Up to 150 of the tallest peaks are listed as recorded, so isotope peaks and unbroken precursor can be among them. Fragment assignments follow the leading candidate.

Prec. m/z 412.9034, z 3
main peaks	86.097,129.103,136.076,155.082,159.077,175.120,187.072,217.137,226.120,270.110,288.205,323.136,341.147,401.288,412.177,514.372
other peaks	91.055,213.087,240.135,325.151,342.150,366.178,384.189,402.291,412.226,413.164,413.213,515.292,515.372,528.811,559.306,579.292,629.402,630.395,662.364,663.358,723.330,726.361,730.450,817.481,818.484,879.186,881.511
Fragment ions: 136.076 [Y immonium]; 86.097 [L/I immonium]; 401.288 [y_3]; 288.205 [y_2]; 175.120 [y_1]; 514.372 [y_4]; 817.481 [y_7]; 402.291 [y_3 M+1]; 528.811 [y_9-NH3++]; 629.402 [y_5]; 818.484 [y_7 M+1]; 730.450 [y_6]; 515.372 [y_4 M+1]; 723.330 [b_6]
Interpretation: YQKSTDLLIR, 99%
Chemical formula: C55H93N15O17; Organism: Plasmodium falciparum; Observed mass: 1235.688 Da; Residues the ladder does not order: Y1-K3

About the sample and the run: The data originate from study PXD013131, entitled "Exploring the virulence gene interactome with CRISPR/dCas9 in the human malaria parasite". This one is from Plasmodium falciparum 3D7. The sample: strain: 3D7. Enzyme used for proteolysis: trypsin. The mass spectrometer used was Q Exactive HF-X, with HCD as the fragmentation method.